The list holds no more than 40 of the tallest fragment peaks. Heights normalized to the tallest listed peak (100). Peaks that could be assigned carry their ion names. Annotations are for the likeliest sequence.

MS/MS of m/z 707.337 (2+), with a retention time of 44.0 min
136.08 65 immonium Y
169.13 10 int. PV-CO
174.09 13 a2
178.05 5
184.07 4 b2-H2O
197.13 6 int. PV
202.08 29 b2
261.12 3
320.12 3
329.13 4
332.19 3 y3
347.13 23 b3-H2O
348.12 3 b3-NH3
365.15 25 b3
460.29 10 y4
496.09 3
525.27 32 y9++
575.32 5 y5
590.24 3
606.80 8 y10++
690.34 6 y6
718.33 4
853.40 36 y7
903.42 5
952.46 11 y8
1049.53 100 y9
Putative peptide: NSYPVYDDKGQK
Chance of being right: 99%
Mods: none; Molecular formula: C62H92N16O22; Calculated monoisotopic mass: 1412.6572 Da; Share of listed intensity explained: 93%; Cleavages seen: 8 of 11; Precursor neutral mass: 1412.659 Da

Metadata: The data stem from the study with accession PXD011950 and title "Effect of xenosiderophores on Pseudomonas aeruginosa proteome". This one is from Pseudomonas aeruginosa PAO1. Digestion enzyme: trypsin. Data were collected on Q Exactive.